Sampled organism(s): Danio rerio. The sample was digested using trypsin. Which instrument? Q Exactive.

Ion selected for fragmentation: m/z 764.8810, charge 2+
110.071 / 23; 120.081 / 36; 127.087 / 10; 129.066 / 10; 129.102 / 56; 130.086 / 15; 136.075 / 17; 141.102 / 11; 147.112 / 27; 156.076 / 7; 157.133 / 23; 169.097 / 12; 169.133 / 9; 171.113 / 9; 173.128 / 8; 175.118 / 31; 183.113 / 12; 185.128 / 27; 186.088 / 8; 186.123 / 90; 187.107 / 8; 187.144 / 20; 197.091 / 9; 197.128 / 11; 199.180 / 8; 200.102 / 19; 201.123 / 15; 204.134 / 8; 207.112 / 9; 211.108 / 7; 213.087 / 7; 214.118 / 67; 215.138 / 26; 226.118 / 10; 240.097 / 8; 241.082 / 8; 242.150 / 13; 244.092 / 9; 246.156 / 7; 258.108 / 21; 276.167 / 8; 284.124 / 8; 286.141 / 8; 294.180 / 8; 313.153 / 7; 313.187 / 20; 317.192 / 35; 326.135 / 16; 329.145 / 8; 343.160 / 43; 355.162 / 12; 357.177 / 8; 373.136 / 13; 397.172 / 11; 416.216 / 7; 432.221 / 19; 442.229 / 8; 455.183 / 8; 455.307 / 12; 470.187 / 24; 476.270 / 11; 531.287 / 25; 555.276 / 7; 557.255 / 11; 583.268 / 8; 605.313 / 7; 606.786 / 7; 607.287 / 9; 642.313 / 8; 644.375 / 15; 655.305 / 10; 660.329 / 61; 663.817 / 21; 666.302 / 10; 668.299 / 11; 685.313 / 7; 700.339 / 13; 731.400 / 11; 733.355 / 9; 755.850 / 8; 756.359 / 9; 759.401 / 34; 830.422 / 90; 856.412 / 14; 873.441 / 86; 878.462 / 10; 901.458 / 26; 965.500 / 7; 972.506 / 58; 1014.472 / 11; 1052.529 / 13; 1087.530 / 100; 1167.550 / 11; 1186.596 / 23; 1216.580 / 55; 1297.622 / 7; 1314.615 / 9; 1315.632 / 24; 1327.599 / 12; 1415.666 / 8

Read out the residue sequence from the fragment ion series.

Converting the precursor at m/z 764.8810 (2+) to neutral mass gives 1527.747 Da.

The y series is read from the C-terminus and starts from water plus a proton (19.018):
y1 175.118: +156.100 = R
y2 246.156: +71.038 = A
y3 317.192: +71.036 = A
y4 432.221: +115.029 = D
y5 531.287: +99.066 = V
y6 660.329: +129.042 = E
y7 759.401: +99.072 = V
y8 873.441: +114.040 = N
y9 972.506: +99.065 = V
y10 1087.530: +115.024 = D
y11 1216.580: +129.050 = E
y13 1415.666: +199.086 = possibly A + Q
Mass difference, last y ion to MH+: 113.09 = L/I

From a start of one proton (1.007), the b ions read from the N-terminal end:
b2 185.128: +184.121 = possibly A + L/I
b3 313.187: +128.059 = Q
b4 442.229: +129.042 = E
b5 557.255: +115.026 = D

b 185.128 plus y 1415.666 differs from the neutral mass plus two protons by 71.03 = A

IAQEDVNVEVDAAR matches; calculated mass 1527.753 Da. Note that the steps do not separate L from I.

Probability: 99%
What each peak is: 157.133 -> a(2); 175.118 -> y(1); 185.128 -> b(2); 246.156 -> y(2); 258.108 -> int DAA; 286.141 -> int VDA; 313.187 -> b(3); 317.192 -> y(3); 329.145 -> int AQE; 343.160 -> int NVE; 357.177 -> int VDAA; 373.136 -> int QED; 432.221 -> y(4); 442.229 -> b(4); 531.287 -> y(5); 557.255 -> b(5); 642.313 -> y(6)-H2O; 660.329 -> y(6); 663.817 -> y(12)-H2O²⁺; 759.401 -> y(7); 856.412 -> y(8)-NH3; 873.441 -> y(8); 972.506 -> y(9); 1087.530 -> y(10); 1216.580 -> y(11); 1327.599 -> y(12)-NH3; 1415.666 -> y(13)
Another precursor seems to contribute: LTFDSSFSPNTGKK/2 at m/z 764.88, with 147.112 -> y(1); 215.138 -> b(2); 644.375 -> y(6); 731.400 -> y(7); 965.500 -> y(9); 1052.529 -> y(10)